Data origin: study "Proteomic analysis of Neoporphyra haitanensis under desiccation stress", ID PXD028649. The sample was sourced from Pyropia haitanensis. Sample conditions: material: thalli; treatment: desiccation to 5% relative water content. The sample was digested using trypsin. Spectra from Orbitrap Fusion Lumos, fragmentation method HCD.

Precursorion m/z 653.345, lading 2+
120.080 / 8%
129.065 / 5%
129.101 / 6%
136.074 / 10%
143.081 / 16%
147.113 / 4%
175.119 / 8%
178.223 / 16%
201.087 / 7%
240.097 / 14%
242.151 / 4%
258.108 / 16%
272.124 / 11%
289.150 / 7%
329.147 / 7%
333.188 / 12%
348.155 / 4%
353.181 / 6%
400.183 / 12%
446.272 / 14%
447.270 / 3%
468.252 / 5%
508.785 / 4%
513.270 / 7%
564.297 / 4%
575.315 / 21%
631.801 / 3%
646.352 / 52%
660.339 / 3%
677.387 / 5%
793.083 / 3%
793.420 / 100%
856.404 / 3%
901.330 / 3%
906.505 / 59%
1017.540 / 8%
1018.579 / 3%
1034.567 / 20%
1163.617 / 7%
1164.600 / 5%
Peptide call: AAEQLFAEISAR (99%)
Chemical formula: C57H92N16O19
Matched intensity: 80%
Backbone bonds with an ion: 9 of 11
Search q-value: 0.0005
Protein match: Uncharacterized protein (I4F81_004446, A0ACC3BWF7)
Residues the ladder does not order: S10-A11
Fragment assignments: 120.080 [imm F]; 143.081 [b2]; 175.119 [y1]; 201.087 [internal AE]; 240.097 [internal EQ-H2O]; 242.151 [internal QL]; 258.108 [internal EQ]; 272.124 [b3]; 329.147 [internal AEQ]; 333.188 [y3]; 348.155 [internal FAE]; 400.183 [b4]; 446.272 [y4]; 508.785 [y9-H2O++]; 513.270 [b5]; 575.315 [y5]; 646.352 [y6]; 660.339 [b6]; 793.420 [y7]; 906.505 [y8]; 1017.540 [y9-NH3]; 1034.567 [y9]